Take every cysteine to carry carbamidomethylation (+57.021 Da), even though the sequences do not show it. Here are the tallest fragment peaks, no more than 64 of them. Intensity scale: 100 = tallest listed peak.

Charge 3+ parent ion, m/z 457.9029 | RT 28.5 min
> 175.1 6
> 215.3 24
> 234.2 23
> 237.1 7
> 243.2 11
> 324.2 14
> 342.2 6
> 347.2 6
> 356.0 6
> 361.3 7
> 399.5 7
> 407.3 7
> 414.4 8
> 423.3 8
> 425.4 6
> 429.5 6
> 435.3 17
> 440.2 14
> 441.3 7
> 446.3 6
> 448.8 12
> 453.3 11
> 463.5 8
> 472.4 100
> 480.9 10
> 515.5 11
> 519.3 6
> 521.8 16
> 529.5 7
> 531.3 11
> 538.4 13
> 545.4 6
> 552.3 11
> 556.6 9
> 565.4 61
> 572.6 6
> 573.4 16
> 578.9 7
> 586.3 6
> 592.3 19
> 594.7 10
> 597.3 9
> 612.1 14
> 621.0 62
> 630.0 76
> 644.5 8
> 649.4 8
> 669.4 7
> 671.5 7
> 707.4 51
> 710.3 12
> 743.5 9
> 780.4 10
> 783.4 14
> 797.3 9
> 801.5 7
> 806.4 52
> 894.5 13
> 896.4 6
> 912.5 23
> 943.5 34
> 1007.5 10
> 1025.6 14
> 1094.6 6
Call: LESVHVDMNISK
P(correct): 99%
Mods: none
Molecular formula: C58H98N16O20S
Theoretical neutral mass: 1370.6864 Da
Precursor error: +0.3 ppm
Precursor neutral mass: 1370.687 Da
Order not fixed by the main ion series: M8-N9, S11-K12
Peak labels:
> 175.1 6 (?)
> 215.3 24 (a2 or b4^2)
> 234.2 23 (y2)
> 237.1 7 (?)
> 243.2 11 (b2)
> 324.2 14 (b6-H2O^2)
> 342.2 6 (?)
> 347.2 6 (y3)
> 356.0 6 (?)
> 361.3 7 (?)
> 399.5 7 (?)
> 407.3 7 (?)
> 414.4 8 (?)
> 423.3 8 (?)
> 425.4 6 (?)
> 429.5 6 (?)
> 435.3 17 (?)
> 440.2 14 (?)
> 441.3 7 (?)
> 446.3 6 (?)
> 448.8 12 (?)
> 453.3 11 (?)
> 463.5 8 (y8-H2O^2)
> 472.4 100 (y8^2)
> 480.9 10 (?)
> 515.5 11 (?)
> 519.3 6 (?)
> 521.8 16 (y9^2)
> 529.5 7 (?)
> 531.3 11 (?)
> 538.4 13 (a5)
> 545.4 6 (?)
> 552.3 11 (?)
> 556.6 9 (?)
> 565.4 61 (y10^2)
> 572.6 6 (?)
> 573.4 16 (?)
> 578.9 7 (?)
> 586.3 6 (?)
> 592.3 19 (y5)
> 594.7 10 (?)
> 597.3 9 (?)
> 612.1 14 (?)
> 621.0 62 (y11-H2O^2)
> 630.0 76 (y11^2)
> 644.5 8 (?)
> 649.4 8 (?)
> 669.4 7 (?)
> 671.5 7 (?)
> 707.4 51 (y6)
> 710.3 12 (?)
> 743.5 9 (?)
> 780.4 10 (b7)
> 783.4 14 (?)
> 797.3 9 (?)
> 801.5 7 (?)
> 806.4 52 (y7)
> 894.5 13 (?)
> 896.4 6 (?)
> 912.5 23 (?)
> 943.5 34 (y8)
> 1007.5 10 (b9-H2O)
> 1025.6 14 (b9)
> 1094.6 6 (?)

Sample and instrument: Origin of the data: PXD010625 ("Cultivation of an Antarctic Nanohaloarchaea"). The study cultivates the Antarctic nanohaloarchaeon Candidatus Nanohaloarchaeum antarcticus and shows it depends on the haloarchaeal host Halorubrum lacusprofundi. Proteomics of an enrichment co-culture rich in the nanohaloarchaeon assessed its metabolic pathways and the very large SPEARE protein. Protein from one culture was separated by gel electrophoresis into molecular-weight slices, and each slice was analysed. For digestion, trypsin was used. Tandem mass spectra were obtained on Orbitrap Fusion Lumos. The fragment scans are low resolution (about ±0.5 m/z).